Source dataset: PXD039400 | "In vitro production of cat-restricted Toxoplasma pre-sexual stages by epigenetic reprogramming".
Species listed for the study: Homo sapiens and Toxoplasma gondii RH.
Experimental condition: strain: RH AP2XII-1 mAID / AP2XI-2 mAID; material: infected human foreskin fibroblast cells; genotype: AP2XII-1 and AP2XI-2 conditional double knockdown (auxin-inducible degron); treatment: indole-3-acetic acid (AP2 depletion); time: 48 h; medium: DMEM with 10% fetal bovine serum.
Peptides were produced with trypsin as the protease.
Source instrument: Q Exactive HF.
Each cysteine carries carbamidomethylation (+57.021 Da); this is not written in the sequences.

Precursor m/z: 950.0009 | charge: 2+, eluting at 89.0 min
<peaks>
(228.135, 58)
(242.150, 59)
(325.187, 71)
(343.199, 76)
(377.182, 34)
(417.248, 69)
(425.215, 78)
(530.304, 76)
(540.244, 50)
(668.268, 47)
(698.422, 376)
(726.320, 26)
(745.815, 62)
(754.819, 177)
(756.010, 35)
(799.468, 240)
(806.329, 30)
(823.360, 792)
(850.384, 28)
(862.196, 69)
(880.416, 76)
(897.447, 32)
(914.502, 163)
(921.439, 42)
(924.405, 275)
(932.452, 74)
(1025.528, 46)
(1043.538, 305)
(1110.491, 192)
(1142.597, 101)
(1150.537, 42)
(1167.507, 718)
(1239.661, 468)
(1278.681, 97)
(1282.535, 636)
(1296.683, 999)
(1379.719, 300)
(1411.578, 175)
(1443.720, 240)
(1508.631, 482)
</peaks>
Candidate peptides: {"LQTLM[+15.9949]GPVEDTPAIQAAK": 0.99}
Chemical formula: C82H139N21O28S | Monoisotopic mass: 1897.9819 Da | Precursor error: +2.8 ppm | Share of listed intensity explained: 44% | Bond coverage: 10 of 17 | Observed mass: 1897.987 Da
Peak assignments:
b_2: 242.150
b_3-H2O: 325.187
b_3: 343.199
y_4: 417.248
y_7: 698.422
y_8: 799.468
y_9: 914.502
y_10-H2O: 1025.528
y_10: 1043.538
y_12: 1239.661
y_13-H2O: 1278.681
y_13: 1296.683
y_14-CH4SO: 1379.719
y_14: 1443.720